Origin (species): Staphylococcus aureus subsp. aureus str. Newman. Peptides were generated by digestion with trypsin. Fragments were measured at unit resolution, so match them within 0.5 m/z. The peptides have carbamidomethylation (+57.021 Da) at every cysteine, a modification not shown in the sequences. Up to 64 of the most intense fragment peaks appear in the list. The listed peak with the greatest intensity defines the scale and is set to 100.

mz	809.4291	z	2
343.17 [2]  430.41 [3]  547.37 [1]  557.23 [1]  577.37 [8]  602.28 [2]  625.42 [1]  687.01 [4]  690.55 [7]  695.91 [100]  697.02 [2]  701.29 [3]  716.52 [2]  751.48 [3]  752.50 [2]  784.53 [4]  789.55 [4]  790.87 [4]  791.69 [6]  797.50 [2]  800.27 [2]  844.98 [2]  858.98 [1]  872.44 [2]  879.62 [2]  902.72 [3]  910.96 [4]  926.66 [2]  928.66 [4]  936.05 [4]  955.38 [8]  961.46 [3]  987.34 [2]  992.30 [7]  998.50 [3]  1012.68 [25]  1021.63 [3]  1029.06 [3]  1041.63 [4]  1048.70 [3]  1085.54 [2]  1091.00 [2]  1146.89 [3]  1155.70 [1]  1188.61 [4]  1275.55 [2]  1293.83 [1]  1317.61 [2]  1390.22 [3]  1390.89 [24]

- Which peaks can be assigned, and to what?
  y4 430.41
y5 +F 577.37
y6 +L 690.55
y7 +V 789.55
y8 +L 902.72
y10 +DE 1146.89
y12 +PF 1390.89
y12²⁺ 695.91
b6 716.52
b8 +LV 928.66
b9 +L 1041.63
y12-H2O²⁺ 687.01

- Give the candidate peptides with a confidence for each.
  * NIPFDELVLFSSAR(+10.01) (99%)

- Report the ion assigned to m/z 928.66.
  m/z 928.66 is due to b8, that is, the first 8 residues (NIPFDELV), charge 1+.